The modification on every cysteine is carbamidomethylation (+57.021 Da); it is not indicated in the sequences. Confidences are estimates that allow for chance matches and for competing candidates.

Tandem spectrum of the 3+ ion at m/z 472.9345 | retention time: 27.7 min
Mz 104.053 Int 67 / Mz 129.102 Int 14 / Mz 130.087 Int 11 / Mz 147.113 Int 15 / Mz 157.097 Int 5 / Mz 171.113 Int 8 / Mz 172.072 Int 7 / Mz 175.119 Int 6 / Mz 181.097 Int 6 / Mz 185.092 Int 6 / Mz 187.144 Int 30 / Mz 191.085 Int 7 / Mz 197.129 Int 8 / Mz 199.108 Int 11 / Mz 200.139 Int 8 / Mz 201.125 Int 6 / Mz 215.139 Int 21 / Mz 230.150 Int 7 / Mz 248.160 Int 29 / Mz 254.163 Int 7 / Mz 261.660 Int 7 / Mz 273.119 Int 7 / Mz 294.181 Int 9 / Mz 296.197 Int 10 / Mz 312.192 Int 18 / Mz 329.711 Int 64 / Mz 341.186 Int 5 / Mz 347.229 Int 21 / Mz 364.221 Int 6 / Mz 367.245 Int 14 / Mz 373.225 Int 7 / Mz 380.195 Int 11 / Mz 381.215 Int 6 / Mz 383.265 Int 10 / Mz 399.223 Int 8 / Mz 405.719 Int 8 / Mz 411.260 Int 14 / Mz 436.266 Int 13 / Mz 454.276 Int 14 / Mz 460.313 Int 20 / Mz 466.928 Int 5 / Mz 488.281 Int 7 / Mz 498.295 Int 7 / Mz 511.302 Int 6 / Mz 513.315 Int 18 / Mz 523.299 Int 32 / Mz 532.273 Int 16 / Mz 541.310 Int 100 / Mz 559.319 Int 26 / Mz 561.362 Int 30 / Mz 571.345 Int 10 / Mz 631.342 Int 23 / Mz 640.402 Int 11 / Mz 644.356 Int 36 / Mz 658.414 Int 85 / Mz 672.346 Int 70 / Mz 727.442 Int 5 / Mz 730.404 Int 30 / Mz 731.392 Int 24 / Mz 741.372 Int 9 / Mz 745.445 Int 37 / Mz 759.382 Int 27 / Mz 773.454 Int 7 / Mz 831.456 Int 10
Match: RPLSSMSPTLVTK (confidence 99%)
Modifications: none | Monoisotopic mass: 1415.7806 Da | Precursor mass error: +0.7 ppm | Bonds covered: 11 of 12 | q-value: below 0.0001 | Order taken from the database: R1-P2
Interpreted peaks: 104.05 imm. M, 129.10 y(1)-H2O, 130.09 y(1)-NH3, 147.11 y(1), 157.10 internal-SP-CO, 171.11 internal-PT-CO, 175.12 b(3)-H2O++, 181.10 internal-PT-H2O, 185.09 internal-SP, 199.11 internal-PT, 201.13 internal-LS, 230.15 y(2)-H2O, 248.16 y(2), 254.16 b(2), 294.18 internal-PTL-H2O, 312.19 internal-PTL, 329.71 y(6)++, 347.23 y(3), 364.22 y(7)-H2O++, 367.25 b(3), 373.23 y(7)++, 380.20 b(7)++, 399.22 internal-SPTL, 411.26 internal-PTLV, 436.27 b(4)-H2O, 454.28 b(4), 460.31 y(4), 466.93 parent-H2O+++, 513.32 a(5), 523.30 b(5)-H2O, 541.31 b(5), 561.36 y(5), 640.40 y(6)-H2O, 644.36 a(6), 658.41 y(6), 672.35 b(6), 727.44 y(7)-H2O, 731.39 a(7), 741.37 b(7)-H2O, 745.45 y(7), 759.38 b(7)
Likely co-fragmented peptide: LTVVVEER, 2+, precursor 472.78. Ions: 215.14 b(2), 532.27 y(4), 631.34 y(5), 730.40 y(6), 831.46 y(7)

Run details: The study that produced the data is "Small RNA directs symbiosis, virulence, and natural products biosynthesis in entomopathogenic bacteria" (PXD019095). Sample species: Photorhabdus laumondii. The enzyme used for digestion was trypsin. Analysis was carried out on Q Exactive.